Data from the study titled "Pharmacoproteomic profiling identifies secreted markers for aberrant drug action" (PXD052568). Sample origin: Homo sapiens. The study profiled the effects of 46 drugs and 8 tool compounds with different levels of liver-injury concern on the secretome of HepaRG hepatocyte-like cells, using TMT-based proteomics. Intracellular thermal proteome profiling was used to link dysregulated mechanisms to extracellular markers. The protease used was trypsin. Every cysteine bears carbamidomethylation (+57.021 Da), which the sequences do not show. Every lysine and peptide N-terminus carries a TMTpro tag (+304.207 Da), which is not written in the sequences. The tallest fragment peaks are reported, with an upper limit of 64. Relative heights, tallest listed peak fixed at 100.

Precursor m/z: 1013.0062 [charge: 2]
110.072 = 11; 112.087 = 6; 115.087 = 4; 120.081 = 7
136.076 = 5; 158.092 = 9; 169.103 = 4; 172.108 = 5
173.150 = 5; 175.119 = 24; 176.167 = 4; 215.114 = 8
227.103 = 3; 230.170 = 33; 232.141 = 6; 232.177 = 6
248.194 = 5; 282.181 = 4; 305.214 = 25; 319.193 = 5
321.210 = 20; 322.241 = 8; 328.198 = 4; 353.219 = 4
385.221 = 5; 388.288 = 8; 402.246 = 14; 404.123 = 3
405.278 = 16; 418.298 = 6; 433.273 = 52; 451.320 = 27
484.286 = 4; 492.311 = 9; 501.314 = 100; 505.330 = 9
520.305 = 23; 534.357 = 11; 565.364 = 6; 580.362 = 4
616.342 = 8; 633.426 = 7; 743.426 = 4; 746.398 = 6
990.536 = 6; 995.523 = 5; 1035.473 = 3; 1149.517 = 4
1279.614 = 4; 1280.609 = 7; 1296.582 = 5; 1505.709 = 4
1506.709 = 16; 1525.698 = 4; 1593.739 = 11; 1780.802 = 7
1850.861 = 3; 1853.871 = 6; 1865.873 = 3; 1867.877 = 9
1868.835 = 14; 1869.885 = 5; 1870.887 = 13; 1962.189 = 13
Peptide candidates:
* QSPECENFLDVGLGR [0.99]
PTMs: only the fixed ones | Calculated monoisotopic mass: 2023.9958 Da | Precursor error: +1.0 ppm | Bond coverage: 11 of 14 | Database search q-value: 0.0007 | Protein match: A-kinase anchor protein 13 (AKAP13, Q12802) | Position in protein: 1410-1424 | Measured neutral mass: 2023.998 Da
Peak labels: immonium R-NH3 = 112.087, immonium F = 120.081, y1-NH3+ = 158.092, y1+ = 175.119, y2-NH3+ = 215.114, internal PE = 227.103, y2+ = 232.141, cleaved tag = 305.214, y3-NH3+ = 328.198, y4-NH3+ = 385.221, y4+ = 402.246, internal CEN = 404.123, a1+ = 405.278, b1+ = 433.273, y5-NH3+ = 484.286, a2+ = 492.311, y5+ = 501.314, b2+ = 520.305, y6+ = 616.342, b4+ = 746.398, y9+ = 990.536, b6+ = 1035.473, b7+ = 1149.517, y11+ = 1279.614, b8+ = 1296.582, y13+ = 1505.709